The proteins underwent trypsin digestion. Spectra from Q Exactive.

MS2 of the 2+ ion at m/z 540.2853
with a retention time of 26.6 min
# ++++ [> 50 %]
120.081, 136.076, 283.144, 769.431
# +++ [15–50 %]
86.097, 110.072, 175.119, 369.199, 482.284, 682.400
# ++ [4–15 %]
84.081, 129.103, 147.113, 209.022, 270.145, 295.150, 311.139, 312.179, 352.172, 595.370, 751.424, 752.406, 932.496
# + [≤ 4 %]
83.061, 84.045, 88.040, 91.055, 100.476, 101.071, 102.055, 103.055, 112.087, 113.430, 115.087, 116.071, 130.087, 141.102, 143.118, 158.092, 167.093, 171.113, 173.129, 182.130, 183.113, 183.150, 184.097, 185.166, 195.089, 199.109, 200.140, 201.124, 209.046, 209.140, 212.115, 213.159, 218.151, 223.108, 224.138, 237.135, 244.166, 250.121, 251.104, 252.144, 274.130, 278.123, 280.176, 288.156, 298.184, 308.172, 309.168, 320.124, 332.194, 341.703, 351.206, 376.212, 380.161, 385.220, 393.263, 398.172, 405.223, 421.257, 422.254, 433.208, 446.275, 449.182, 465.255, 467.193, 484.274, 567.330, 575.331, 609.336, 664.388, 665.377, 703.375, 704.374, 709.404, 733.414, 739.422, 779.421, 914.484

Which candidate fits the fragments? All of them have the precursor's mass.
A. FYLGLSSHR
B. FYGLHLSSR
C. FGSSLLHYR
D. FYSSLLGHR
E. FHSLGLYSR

D, i.e. FYSSLLGHR. b and y ions matched to peaks: 6 for A, 5 for B, 3 for C, 13 for D and 2 for E.

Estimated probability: 99%
Fragment assignments:
175.119 y1+ +R
312.179 y2+ +H
369.199 y3+ +G
482.284 y4+ +L
595.370 y5+ +L
298.184 y5++
682.400 y6+ +S
341.703 y6++
769.431 y7+ +S
385.220 y7++
932.496 y8+ +Y
311.139 b2+ +FY
398.172 b3+ +S
158.092 y1-NH3+
295.150 y2-NH3+
352.172 y3-NH3+
465.255 y4-NH3+
664.388 y6-H2O+
665.377 y6-NH3+
751.424 y7-H2O+
752.406 y7-NH3+
376.212 y7-H2O++
914.484 y8-H2O+
380.161 b3-H2O+
467.193 b4-H2O+
283.144 a2+
143.118 int LG-CO
167.093 int GH-CO
171.113 int LG
173.129 int SL-CO
183.113 int SL-H2O
195.089 int GH
201.124 int SL
223.108 int YS-CO
251.104 int YS
270.145 int SSL-H2O
288.156 int SSL
308.172 int LGH
421.257 int LLGH
86.097 imm L/I
110.072 imm H
112.087 imm R-NH3
120.081 imm F
136.076 imm Y